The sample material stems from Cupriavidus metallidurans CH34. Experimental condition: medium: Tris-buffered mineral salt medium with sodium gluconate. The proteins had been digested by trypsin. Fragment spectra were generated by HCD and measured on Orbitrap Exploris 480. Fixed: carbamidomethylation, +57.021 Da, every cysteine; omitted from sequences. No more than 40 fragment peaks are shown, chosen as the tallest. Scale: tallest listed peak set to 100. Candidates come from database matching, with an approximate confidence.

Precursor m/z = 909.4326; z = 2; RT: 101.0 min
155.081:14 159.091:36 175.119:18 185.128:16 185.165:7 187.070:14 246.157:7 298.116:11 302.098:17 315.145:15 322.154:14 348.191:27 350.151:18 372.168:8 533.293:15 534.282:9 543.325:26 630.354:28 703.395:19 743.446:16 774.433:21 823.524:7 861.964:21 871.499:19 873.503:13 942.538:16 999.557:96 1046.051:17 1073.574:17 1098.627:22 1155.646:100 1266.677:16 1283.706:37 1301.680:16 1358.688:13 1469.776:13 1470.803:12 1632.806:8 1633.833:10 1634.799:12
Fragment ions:
774.433,y8+
703.395,y7+
1073.574,y11+
302.098,b3+
1301.680,y13+
533.293,y5+
187.070,b2+
873.503,y9+
1358.688,y14+
Match: GEDASGPMAEVAGIGDTLK
Confidence: 99%
Modifications: none; Molecular formula: C75H124N20O30S; Calculated mass: 1816.8513 Da; Matched intensity: 18%